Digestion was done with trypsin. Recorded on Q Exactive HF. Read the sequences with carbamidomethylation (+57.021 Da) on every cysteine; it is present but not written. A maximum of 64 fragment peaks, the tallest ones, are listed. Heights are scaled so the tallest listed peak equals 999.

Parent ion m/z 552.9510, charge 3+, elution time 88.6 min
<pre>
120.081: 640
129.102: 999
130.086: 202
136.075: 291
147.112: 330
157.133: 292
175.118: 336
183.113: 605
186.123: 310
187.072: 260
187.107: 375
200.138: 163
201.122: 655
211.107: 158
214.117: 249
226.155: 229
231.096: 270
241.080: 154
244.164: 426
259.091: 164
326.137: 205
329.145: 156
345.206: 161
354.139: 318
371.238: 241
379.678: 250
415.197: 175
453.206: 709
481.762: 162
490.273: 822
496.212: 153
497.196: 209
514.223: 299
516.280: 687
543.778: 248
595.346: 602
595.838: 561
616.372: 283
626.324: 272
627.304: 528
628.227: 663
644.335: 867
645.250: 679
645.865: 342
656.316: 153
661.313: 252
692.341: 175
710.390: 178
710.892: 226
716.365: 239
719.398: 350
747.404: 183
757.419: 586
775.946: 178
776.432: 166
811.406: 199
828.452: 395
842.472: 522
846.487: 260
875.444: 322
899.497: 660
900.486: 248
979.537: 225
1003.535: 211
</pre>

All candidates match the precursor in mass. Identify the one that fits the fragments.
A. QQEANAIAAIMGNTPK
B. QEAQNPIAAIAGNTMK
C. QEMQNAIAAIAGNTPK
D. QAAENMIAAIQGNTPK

Candidate D. Matches among the b and y ions: 3 for A, 2 for B, 4 for C and 8 for D.

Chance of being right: 99%
Fragment matches: {"y1": 147.112, "y2": 244.164, "y5": 516.280, "y6": 644.335, "y7": 757.419, "y8": 828.452, "y9": 899.497, "b5": 514.223, "y1-H2O": 129.102, "y1-NH3": 130.086, "y2-H2O": 226.155, "y6-H2O": 626.324, "y6-NH3": 627.304, "b5-H2O": 496.212, "b5-NH3": 497.196, "b6-NH3": 628.227}